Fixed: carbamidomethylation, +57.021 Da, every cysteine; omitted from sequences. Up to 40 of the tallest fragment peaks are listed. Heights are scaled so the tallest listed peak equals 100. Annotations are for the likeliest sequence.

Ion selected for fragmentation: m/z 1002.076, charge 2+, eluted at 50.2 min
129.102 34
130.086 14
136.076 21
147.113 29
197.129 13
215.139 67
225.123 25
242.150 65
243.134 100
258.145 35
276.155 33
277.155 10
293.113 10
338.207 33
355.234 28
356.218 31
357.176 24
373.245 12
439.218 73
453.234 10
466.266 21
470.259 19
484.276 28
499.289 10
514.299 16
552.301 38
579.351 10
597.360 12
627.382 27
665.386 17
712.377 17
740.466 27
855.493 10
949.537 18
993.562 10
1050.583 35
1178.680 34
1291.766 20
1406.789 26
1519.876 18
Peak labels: 129.102 y1-H2O, 130.086 y1-NH3, 136.076 Imm-Y, 147.113 y1, 215.139 a2, 225.123 b2-H2O, 242.150 int(LQ), 243.134 b2, 258.145 y2-H2O, 276.155 y2, 277.155 int(LY), 293.113 int(YE), 338.207 b3-H2O, 355.234 int(LLQ), 356.218 b3, 357.176 int(QLD), 439.218 y3, 466.266 b4-H2O, 470.259 int(LQLD), 484.276 b4, 552.301 y4, 579.351 b5-H2O, 597.360 b5, 665.386 y5, 855.493 b15-H2O++, 949.537 y8, 993.562 parent-NH3++, 1050.583 y9, 1178.680 y10, 1291.766 y11, 1406.789 y12, 1519.876 y13
Interpretation: ELLQLDIKTGNLLLYEK (99%)
Elemental formula: C92H155N21O28 | Calculated mass: 2002.1350 Da | Explained intensity: 88% | Bond coverage: 13 of 16 | Precursor neutral mass: 2002.137 Da

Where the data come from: The sample: run type: standard. Ion dissociation was performed by HCD. No biological sample was used; the peptides were synthesised.